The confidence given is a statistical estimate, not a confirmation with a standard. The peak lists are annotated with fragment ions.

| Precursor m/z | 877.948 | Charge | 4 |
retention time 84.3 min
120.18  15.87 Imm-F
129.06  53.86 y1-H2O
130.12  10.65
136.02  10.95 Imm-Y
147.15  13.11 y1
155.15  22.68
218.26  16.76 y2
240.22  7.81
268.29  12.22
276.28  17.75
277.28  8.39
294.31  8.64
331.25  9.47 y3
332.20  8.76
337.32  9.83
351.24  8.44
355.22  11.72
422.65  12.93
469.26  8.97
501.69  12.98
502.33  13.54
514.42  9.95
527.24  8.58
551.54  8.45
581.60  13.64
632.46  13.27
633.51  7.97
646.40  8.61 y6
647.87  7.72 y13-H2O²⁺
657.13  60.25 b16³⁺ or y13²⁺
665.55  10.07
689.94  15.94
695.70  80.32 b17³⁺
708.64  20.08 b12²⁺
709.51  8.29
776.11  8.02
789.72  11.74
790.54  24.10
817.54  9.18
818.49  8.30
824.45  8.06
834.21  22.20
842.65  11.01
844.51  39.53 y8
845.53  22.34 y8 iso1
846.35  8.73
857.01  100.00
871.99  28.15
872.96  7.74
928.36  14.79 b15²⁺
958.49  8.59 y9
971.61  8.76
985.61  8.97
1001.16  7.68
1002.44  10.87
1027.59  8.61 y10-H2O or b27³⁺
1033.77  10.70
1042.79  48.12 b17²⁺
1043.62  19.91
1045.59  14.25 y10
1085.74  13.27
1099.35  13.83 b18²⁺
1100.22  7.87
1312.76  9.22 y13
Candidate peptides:
1. AAFKPTYDRLDHYYLNDIPGLSNPTSEVLAK | secure, 99%
Mods: none
Calculated monoisotopic mass: 3507.7674 Da
Share of listed intensity explained: 44%
Cleavages seen: 11 of 30
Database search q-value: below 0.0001

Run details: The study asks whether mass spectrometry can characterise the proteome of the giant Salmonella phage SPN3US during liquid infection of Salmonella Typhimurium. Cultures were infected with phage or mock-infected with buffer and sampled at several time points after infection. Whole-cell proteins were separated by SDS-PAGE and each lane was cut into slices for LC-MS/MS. The sample was digested using trypsin. Instrument = Orbitrap Fusion Lumos. The fragment scans are low resolution (about ±0.5 m/z).